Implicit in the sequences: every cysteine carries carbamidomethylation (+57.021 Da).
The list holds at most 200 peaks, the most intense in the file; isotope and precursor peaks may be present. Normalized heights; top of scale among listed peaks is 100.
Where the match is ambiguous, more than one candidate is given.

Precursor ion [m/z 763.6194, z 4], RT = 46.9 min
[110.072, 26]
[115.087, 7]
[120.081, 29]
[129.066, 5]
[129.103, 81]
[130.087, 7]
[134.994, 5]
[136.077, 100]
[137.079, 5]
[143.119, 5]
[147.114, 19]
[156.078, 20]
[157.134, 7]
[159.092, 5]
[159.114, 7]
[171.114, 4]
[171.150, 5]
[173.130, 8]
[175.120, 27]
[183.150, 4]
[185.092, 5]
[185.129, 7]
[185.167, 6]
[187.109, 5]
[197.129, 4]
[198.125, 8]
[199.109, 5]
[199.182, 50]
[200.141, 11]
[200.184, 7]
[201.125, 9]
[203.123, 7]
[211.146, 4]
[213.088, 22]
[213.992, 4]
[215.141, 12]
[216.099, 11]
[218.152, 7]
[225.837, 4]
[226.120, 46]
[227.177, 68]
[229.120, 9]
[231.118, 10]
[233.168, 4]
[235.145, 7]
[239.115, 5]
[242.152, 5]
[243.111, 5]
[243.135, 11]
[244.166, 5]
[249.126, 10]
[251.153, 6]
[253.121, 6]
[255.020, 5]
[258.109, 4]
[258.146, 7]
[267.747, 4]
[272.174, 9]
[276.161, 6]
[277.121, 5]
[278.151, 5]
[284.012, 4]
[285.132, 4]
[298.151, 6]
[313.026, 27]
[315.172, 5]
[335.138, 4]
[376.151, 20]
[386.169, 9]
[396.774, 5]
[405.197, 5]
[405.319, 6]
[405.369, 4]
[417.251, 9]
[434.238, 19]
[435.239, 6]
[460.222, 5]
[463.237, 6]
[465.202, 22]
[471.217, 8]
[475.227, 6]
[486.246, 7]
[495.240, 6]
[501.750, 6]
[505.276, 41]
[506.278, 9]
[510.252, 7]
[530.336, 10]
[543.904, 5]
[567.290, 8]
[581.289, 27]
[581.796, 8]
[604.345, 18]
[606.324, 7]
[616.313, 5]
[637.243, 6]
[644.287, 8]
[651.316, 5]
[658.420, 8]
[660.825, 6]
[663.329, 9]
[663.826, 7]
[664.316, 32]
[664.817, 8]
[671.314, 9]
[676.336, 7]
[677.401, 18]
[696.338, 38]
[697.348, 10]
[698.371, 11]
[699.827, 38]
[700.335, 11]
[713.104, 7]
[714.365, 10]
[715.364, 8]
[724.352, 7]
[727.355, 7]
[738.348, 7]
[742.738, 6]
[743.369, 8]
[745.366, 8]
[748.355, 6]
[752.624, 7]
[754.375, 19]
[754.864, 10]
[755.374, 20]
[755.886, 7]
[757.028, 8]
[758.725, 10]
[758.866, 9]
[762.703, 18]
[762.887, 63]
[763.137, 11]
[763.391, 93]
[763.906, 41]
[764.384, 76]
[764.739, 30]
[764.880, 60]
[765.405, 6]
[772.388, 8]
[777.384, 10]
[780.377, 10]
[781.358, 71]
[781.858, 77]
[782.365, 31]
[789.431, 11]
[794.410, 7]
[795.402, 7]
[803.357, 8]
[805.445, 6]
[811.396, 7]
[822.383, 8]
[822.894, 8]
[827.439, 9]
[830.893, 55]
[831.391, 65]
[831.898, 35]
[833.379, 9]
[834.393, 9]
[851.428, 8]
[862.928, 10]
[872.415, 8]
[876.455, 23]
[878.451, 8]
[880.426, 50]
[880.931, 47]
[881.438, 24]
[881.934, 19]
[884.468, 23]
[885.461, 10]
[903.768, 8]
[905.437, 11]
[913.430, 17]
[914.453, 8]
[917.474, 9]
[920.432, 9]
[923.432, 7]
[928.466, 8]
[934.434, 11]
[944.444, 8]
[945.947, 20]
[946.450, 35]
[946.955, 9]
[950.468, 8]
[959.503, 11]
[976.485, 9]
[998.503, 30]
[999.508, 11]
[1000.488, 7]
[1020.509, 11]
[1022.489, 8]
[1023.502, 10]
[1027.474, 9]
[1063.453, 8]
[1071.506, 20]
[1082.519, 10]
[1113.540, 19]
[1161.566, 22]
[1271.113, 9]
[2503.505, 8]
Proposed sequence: AFHTASVLGNYMVVYGGNVHTHYQEEK
Reliability: 99%
Mods: none
Calculated mass: 3050.4345 Da
Backbone bonds with an ion: 16 of 26
Protein: Multiple epidermal growth factor-like domains protein 8 (MEGF8, Q7Z7M0)
Residues: 449-475
Measured neutral mass: 3050.448 Da
Ion assignments: 110.072 -> immonium H, 120.081 -> immonium F, 129.103 -> y(1)-H2O, 130.087 -> y(1)-NH3, 136.077 -> immonium Y, 137.079 -> immonium Y isotope, 147.114 -> y(1), 258.146 -> y(2)-H2O, 276.161 -> y(2), 335.138 -> int GNY, 405.197 -> y(3), 510.252 -> b(5)-H2O, 581.289 -> b(11) 2+, 581.796 -> b(11) 2+ isotope, 671.314 -> y(11) 2+, 696.338 -> b(13) 2+, 699.827 -> y(12) 2+, 714.365 -> b(7), 715.364 -> b(7) isotope, 781.358 -> y(13) 2+, 781.858 -> y(13) 2+ isotope, 782.365 -> y(13) 2+ 2nd isotope, 822.383 -> y(14)-NH3 2+, 827.439 -> b(8), 830.893 -> y(14) 2+, 831.391 -> y(14) 2+ isotope, 831.898 -> y(14) 2+ 2nd isotope, 833.379 -> y(6), 880.426 -> y(15) 2+, 880.931 -> y(15) 2+ isotope, 881.438 -> y(15) 2+ 2nd isotope, 881.934 -> y(15) 2+ 3rd isotope, 884.468 -> b(9), 934.434 -> y(7), 945.947 -> y(16) 2+, 946.450 -> y(16) 2+ isotope, 946.955 -> y(16) 2+ 2nd isotope, 998.503 -> b(10), 999.508 -> b(10) isotope, 1027.474 -> y(17) 2+, 1071.506 -> y(8), 1161.566 -> b(11)

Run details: The sample was taken from Homo sapiens. Digestion enzyme: trypsin. How were the ions fragmented? By HCD.